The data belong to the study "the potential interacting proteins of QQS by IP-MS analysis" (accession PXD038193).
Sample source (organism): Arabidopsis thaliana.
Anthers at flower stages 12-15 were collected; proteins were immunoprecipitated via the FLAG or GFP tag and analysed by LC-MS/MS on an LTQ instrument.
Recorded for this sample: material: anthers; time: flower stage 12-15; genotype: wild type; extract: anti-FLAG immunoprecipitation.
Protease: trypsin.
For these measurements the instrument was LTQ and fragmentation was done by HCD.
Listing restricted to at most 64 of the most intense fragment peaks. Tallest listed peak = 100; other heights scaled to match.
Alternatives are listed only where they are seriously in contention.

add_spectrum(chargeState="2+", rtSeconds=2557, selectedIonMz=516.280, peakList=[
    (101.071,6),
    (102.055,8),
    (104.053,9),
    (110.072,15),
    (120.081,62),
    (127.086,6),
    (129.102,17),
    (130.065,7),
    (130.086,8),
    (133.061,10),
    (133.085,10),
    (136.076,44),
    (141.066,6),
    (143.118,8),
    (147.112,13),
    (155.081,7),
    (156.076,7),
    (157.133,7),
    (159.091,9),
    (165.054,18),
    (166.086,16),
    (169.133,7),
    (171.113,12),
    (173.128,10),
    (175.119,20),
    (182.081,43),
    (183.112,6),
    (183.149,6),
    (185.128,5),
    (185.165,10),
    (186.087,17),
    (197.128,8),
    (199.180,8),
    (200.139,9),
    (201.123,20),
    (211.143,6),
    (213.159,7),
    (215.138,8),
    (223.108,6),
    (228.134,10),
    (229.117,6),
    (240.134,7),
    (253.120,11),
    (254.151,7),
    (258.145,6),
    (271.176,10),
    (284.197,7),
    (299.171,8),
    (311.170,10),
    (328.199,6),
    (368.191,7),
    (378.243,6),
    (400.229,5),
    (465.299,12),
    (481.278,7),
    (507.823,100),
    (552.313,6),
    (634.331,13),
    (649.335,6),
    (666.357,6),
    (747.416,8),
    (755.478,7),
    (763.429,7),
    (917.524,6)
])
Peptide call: GGALGPVNIAY
Match confidence: 99%
Alternative assignments: nothing close
Modified residues: none | Elemental formula: C47H74N12O14 | Monoisotopic mass: 1030.5447 Da | Bond coverage: 6 of 10 | Specificity: one end was not made by the enzyme | Stretches of unproven order: G1-A3, G5-V7
Peak labels: immonium Y (136.076), y1 (182.081), b3 (186.087), y2 (253.120), a4 (271.176), b4 (299.171), b7 (552.313), b8-17 (649.335), b8 (666.357)